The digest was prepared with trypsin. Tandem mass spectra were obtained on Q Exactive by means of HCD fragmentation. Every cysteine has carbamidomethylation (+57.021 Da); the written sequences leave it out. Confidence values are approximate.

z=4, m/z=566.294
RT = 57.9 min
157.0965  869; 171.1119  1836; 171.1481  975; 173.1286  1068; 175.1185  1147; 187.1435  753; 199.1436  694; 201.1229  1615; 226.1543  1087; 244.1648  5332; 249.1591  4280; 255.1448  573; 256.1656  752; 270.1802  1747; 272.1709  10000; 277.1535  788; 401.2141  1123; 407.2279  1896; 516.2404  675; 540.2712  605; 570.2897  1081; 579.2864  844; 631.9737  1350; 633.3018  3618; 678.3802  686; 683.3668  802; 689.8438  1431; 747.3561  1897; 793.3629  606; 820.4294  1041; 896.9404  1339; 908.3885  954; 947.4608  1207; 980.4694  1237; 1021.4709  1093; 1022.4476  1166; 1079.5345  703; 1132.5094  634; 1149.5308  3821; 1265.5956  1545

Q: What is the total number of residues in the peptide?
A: The peptide has 19 residues.

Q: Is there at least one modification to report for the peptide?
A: Yes. Modification(s): a diglycine remnant of ubiquitin on K7.

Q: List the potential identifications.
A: LGVVTGK[+114.0429]DLGEVCHLYYPK (confidence 0.99)

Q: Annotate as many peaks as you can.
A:
ion	m/z
y2	244.1648
y3	407.2279
y4	570.2897
y5	683.3668
y6	820.4294
y7	980.4694
y8	1079.5345
y8(2+)	540.2712
y10	1265.5956
y10(2+)	633.3018
y11(2+)	689.8438
y12(2+)	747.3561
y13(3+)	579.2864
y14(2+)	896.9404
y15(2+)	947.4608
y15(3+)	631.9737
b2	171.1119
b3	270.1802
y2-18	226.1543
int GV	157.0965
int VV-28	171.1481
int VT-28	173.1286
int VV	199.1436
int VT	201.1229
int LY-28	249.1591
int GVV	256.1656
int LY	277.1535
int TGK[+114.0429]	401.2141
int TGK[+114.0429]D	516.2404

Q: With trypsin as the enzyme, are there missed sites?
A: The peptide contains none.